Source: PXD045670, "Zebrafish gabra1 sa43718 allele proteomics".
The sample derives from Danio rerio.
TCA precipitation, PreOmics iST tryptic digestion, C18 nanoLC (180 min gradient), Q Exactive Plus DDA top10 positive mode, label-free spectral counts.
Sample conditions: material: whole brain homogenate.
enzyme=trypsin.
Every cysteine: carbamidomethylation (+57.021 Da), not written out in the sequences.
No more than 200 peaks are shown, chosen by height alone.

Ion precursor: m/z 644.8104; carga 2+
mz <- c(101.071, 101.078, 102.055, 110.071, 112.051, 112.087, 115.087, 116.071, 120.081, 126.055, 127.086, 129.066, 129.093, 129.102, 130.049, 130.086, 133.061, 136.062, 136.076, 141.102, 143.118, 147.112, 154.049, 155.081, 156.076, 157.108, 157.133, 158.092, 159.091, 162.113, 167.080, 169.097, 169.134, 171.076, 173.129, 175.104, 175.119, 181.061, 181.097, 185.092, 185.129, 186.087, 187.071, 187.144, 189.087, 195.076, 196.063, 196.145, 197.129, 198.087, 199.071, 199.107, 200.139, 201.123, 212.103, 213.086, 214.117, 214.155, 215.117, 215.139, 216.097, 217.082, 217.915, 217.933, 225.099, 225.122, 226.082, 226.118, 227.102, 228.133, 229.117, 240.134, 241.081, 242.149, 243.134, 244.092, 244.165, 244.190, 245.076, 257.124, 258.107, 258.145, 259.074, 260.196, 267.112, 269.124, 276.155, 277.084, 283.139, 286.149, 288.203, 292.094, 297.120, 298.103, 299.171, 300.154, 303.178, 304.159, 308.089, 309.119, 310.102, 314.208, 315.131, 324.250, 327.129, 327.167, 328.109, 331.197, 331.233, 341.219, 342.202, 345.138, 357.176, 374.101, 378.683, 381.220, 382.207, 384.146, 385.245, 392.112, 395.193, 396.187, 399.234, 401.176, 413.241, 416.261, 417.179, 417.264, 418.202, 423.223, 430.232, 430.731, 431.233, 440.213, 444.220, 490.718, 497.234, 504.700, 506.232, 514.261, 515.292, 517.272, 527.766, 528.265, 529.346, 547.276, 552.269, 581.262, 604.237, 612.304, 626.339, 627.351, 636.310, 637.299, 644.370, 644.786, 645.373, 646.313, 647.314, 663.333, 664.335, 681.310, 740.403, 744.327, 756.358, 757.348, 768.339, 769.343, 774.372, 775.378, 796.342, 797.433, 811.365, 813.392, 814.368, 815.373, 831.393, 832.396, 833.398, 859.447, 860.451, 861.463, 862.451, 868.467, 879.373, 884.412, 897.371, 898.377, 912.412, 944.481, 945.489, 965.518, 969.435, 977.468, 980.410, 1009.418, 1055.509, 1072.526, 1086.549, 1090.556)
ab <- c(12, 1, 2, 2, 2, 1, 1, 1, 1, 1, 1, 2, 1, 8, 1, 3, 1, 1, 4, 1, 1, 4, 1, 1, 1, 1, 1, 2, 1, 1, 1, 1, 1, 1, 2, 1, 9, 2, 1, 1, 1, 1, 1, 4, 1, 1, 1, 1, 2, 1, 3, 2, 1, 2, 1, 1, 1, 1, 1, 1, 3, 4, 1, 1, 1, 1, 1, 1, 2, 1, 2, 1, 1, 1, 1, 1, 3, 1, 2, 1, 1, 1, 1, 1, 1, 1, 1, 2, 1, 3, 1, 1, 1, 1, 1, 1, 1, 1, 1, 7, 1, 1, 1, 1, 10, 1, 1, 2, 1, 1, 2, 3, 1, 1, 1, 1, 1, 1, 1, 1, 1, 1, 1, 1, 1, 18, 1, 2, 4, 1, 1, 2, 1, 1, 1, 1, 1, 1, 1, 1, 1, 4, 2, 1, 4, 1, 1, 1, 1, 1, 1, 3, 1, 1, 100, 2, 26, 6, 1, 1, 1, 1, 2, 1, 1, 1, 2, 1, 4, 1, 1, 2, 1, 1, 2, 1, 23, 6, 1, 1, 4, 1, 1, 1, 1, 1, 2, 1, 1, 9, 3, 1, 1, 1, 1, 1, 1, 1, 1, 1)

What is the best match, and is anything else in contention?
ESQLGQEVNER (prob. 99%)

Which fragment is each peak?
175.119 y1, 304.159 y2, 418.202 y3, 517.272 y4, 774.372 y6, 831.393 y7, 944.481 y8, 1072.526 y9, 217.082 b2, 345.138 b3, 157.108 y1-H2O, 158.092 y1-NH3, 286.149 y2-H2O, 401.176 y3-NH3, 756.358 y6-H2O, 757.348 y6-NH3, 378.683 y6-H2O++, 813.392 y7-H2O, 814.368 y7-NH3, 1055.509 y9-NH3, 527.766 y9-H2O++, 199.071 b2-H2O, 327.129 b3-H2O, 328.109 b3-NH3, 440.213 b4-H2O, 497.234 b5-H2O, 102.055 a1, 189.087 a2, 297.120 int(GQE-H2O), 299.171 int(QLG), 315.131 int(GQE), 357.176 int(QEV), 101.071 imm(Q), 112.087 imm(R-NH3), 528.265 y9-H2O++ 13C, 775.378 y6 13C, 815.373 y7-NH3 13C, 832.396 y7 13C, 833.398 y7 13C2, 945.489 y8 13C

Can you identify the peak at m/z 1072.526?
The peak at m/z 1072.526 belongs to y9, i.e. the last 9 residues (QLGQEVNER), charge 1+.